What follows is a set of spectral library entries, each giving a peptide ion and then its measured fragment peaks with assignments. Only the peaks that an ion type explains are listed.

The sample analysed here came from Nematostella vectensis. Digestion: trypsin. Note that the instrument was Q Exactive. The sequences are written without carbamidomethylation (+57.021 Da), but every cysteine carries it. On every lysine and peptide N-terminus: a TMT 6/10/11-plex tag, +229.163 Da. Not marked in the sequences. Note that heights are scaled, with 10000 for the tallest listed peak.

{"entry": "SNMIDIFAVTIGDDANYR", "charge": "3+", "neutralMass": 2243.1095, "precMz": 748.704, "mzs": [790.386,120.079,903.469,810.327,523.256,562.279,638.281,1050.535,675.359,1024.456,175.117,923.409,1121.572,187.142,229.115,201.121,254.147,753.306,219.110,431.239,1123.519,321.151,183.110,143.116,191.115,875.475,435.193,158.090,272.157,230.167,1194.559,288.079,534.284,171.111,215.136,136.074,793.302,104.052,647.366,1303.676,1022.541,173.126,261.156,773.358,112.086,359.114,621.255,317.198,233.162,506.228,301.110,1006.450,186.085], "intensities": [10000,9292,6211,4341,2778,2074,1927,1825,1761,1744,1471,1324,1176,1154,933,926,739,735,616,606,566,538,489,488,424,412,344,337,318,307,301,300,289,258,253,250,232,227,222,210,202,190,173,173,162,159,148,146,137,136,130,114,101], "assignment": ["b5","immonium F","b6","y7","y4","b3","y5","b7","b4","y9","y1","y8","b8","int(TI-CO)","int(ID)","int(VT)","int(AVT-H2O)","y6","int(FA)","b2","y10","y2-NH3","int(VT-H2O)","int(AV-CO)","int(FA-CO)","a6","y3-NH3","y1-NH3","int(AVT)","tag ion","y11","int(GDD)","a3","int(AV)","int(TI)","immonium Y","y7-NH3","immonium M","a4","b10-H2O","a7","int(VT-CO)","int(IF)","b5-NH3","immonium R-NH3","int(GDDA)","y5-NH3","b1","int(IF-CO)","y4-NH3","int(DAN)","y9-H2O","int(AN)"]}
Conf.: secure

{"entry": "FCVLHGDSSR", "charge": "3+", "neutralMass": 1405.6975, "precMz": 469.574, "mzs": [110.071,537.267,658.287,521.229,636.335,349.182,608.340,749.419,175.118,377.237,509.273,230.169,158.092,771.371,195.087,464.208,120.080,112.087,133.042,721.423,245.123,310.113,504.202,251.149,349.241,1058.524,503.219,262.150,223.154,640.276,397.145,886.479,447.181,870.438,167.092,858.482,1030.469,320.642], "intensities": [10000,5806,5591,4822,3674,3181,2299,1929,1647,1235,1007,817,683,609,591,580,574,472,430,371,362,347,285,259,228,215,207,187,184,172,153,148,146,136,125,117,116,103], "assignment": ["immonium H","b2","y6","y5","b3","y3","a3","b4","y1","b1","a2","tag ion","y1-NH3","y7","int(HG)","y4","immonium F","immonium R-NH3","immonium C(cam)","a4","y2-NH3","int(HGD)","y5-NH3","int(LH)","a1","b7","y5-H2O","y2","int(LH-CO)","y6-H2O","int(HGDS)","b5","y4-NH3","y8","int(HG-CO)","a5","y9","y6-H2O²⁺"]}
Conf.: secure